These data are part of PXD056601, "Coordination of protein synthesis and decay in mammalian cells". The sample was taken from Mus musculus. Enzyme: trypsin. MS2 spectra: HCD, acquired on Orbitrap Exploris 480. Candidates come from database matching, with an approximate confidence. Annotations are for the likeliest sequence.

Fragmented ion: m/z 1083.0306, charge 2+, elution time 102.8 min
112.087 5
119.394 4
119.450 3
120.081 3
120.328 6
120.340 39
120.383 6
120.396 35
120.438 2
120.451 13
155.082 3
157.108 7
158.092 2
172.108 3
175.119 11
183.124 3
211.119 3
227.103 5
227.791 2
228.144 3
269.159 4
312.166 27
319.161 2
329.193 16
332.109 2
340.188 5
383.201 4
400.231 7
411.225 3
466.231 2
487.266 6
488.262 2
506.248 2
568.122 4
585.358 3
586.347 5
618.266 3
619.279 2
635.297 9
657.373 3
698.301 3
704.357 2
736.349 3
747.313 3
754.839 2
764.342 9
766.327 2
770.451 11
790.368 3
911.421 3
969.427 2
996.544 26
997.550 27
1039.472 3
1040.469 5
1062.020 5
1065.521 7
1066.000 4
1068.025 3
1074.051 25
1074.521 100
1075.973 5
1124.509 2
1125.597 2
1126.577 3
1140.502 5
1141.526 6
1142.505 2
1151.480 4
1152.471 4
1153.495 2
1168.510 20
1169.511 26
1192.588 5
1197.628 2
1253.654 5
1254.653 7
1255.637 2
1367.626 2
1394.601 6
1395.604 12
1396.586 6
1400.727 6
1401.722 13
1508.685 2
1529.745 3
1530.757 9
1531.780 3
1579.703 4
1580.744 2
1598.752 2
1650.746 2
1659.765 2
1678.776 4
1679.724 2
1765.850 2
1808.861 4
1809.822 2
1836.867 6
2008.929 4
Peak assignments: 175.119 = y1, 329.193 = y3, 400.231 = y4, 487.266 = y5, 657.373 = y7, 770.451 = y8, 996.544 = y10, 1125.597 = y11, 1253.654 = y13, 1400.727 = y14, 1529.745 = y15, 228.144 = b2, 506.248 = b4, 635.297 = b5, 764.342 = b6, 911.421 = b7, 1039.472 = b9, 1168.510 = b10, 1394.601 = b12, 157.108 = y1-H2O, 158.092 = y1-NH3, 312.166 = y3-NH3, 383.201 = y4-NH3, 211.119 = b2-NH3, 618.266 = b5-NH3, 747.313 = b6-NH3, 1151.480 = b10-NH3, 1659.765 = b15-H2O, 736.349 = a6, 340.188 = int(PEL), 411.225 = int(PELA), 112.087 = immonium R-NH3, 120.081 = immonium F, 997.550 = y10 isotope, 1040.469 = b9 isotope, 1169.511 = b10 isotope, 1254.653 = y13 isotope, 1395.604 = b12 isotope, 1401.722 = y14 isotope, 1530.757 = y15 isotope
Assignment: RAFMEEFGAEPELAVSAPGR via the M+1 peak
Confidence: 90%
Mods: none; Formula: C95H146N26O30S; Monoisotopic mass: 2163.0419 Da; Bonds covered: 13 of 19